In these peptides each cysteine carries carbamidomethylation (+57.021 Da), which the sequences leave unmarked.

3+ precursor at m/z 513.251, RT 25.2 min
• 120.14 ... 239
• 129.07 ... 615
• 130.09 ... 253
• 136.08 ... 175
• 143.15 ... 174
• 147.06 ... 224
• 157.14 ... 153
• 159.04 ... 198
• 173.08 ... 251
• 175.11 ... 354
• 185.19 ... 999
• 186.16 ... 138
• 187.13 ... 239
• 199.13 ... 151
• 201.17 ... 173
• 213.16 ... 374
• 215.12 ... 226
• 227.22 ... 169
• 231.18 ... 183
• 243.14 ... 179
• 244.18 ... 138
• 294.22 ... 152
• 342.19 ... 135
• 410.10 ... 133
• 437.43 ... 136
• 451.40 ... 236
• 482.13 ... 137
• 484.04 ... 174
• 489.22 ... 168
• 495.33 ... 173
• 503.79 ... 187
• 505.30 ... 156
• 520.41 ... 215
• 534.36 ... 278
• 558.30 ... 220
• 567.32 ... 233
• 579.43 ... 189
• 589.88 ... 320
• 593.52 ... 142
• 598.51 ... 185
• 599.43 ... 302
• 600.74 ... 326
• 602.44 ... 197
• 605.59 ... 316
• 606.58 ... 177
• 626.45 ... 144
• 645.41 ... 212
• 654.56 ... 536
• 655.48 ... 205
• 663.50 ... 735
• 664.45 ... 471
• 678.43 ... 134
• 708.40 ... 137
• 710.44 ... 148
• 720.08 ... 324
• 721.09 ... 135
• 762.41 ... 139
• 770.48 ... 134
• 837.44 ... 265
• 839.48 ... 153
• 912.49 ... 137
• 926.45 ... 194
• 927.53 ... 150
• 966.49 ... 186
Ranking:
  VLEETEEEKFER | 0.99
Calculated monoisotopic mass: 1536.7308 Da
Share of listed intensity explained: 32%
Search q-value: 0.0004
Species: Exaiptasia diaphana
Neutral mass: 1536.731 Da
Ion assignments:
185.19,a2
663.50,y10++
213.16,b2
175.11,y1
720.08,y11++
534.36,y8++
837.44,y6
120.14,immonium F
451.40,y3
579.43,y4
966.49,y7
484.04,y7++
157.14,y1-H2O
708.40,y5
342.19,b3

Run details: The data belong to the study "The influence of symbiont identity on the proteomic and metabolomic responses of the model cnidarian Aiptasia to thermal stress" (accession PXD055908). The biological source of the sample is Exaiptasia diaphana. Protein digestion was performed with trypsin. MS2 spectra: HCD, acquired on Orbitrap Fusion Lumos. Low-resolution MS/MS; allow 0.5 m/z on fragment masses.